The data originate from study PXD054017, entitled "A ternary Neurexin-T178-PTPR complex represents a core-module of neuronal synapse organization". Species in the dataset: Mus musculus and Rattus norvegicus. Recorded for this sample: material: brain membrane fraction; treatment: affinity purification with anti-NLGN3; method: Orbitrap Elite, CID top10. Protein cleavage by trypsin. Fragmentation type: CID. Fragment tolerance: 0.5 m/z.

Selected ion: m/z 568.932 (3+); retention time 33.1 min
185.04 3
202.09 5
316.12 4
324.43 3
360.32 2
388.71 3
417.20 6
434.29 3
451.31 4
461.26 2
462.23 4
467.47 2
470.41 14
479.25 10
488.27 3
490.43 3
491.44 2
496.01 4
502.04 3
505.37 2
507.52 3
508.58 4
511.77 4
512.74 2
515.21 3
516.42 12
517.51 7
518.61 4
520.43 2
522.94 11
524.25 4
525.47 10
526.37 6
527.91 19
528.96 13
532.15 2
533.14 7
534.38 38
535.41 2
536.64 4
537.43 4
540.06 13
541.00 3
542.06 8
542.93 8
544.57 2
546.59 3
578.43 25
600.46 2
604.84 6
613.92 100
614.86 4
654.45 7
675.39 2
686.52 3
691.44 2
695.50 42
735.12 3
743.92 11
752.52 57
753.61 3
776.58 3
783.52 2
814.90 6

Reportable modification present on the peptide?
None.

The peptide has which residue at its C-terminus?
Arginine, written R.

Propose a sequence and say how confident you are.
#1 SNNYATDYTESVKGR, high, 99%

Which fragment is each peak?
613.92: y11^2
752.52: y13^2
695.50: y12^2
578.43: y10^2
527.91: y9^2
470.41: y8^2
540.06: y14^3
479.25: b4
202.09: b2
316.12: b3
675.39: y6
360.32: y3

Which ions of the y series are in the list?
y3, y6, y8, y9, y10, y11, y12, y13 and y14.

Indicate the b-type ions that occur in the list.
b2, b3 and b4.

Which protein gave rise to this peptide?
Ig-like domain-containing protein (A0ABK0L8V9, Rattus norvegicus), residues 55 to 69 (shared; other genes: 1).

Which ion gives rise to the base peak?
The peak at m/z 613.92 is the ion y11^2, which here means the last 11 residues (ATDYTESVKGR), charge 2+.